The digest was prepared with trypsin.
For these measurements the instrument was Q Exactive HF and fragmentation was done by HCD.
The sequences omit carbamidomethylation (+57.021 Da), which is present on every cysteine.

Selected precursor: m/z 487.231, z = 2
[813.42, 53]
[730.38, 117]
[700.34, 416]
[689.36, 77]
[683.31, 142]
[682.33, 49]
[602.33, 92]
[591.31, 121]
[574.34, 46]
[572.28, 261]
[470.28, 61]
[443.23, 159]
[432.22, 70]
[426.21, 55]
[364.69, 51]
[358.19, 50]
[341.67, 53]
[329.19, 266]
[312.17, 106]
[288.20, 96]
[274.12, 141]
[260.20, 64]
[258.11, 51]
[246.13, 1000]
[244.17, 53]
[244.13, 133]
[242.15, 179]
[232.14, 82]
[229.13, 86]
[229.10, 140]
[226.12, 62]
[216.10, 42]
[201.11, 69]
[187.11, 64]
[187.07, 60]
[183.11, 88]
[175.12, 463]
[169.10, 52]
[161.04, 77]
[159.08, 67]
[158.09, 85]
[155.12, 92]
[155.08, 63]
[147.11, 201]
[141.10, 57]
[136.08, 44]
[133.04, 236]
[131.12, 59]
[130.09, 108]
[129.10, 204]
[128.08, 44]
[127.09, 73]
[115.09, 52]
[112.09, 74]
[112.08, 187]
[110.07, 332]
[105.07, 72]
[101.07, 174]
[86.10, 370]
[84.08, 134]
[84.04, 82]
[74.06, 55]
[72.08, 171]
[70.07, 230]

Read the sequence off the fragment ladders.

The precursor sits at m/z 487.231 with charge 2+, so the neutral mass is 972.447 Da.

y series read C-terminus first; origin at water plus a proton (19.018):
y1 175.12: +156.10 = R
y2 232.14: +57.02 = G
y3 329.19: +97.05 = P
y4 443.23: +114.04 = N
y5 572.28: +129.05 = E
y6 700.34: +128.06 = Q
y7 813.42: +113.08 = L/I
Remainder from the last y ion to MH+: 160.03 = C(+57.02)

The peptide CLQENPGR is the match, with a theoretical mass of 972.445 Da. The masses do not tell L from I, so that choice is not read from the ladders.

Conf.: near certain, 99%
Peak identities: a2+ at 246.13, y1+ at 175.12, y6+ at 700.34, Imm-L/I at 86.10, y3+ at 329.19, y5+ at 572.28, a1+ at 133.04, Imm-P at 70.07, LQ internal at 242.15, Imm-Q at 101.07, y4+ at 443.23, y6-NH3+ at 683.31, b2+ at 274.12, y3-NH3+ at 312.17, y1-NH3+ at 158.09, y2+ at 232.14, Imm-E-H2O at 84.04, Imm-R-NH3 at 112.09, PG-CO internal at 127.09, PG internal at 155.08, y4-NH3+ at 426.21, y6-H2O++ at 341.67, y7+ at 813.42, QE internal at 258.11, y6-H2O+ at 682.33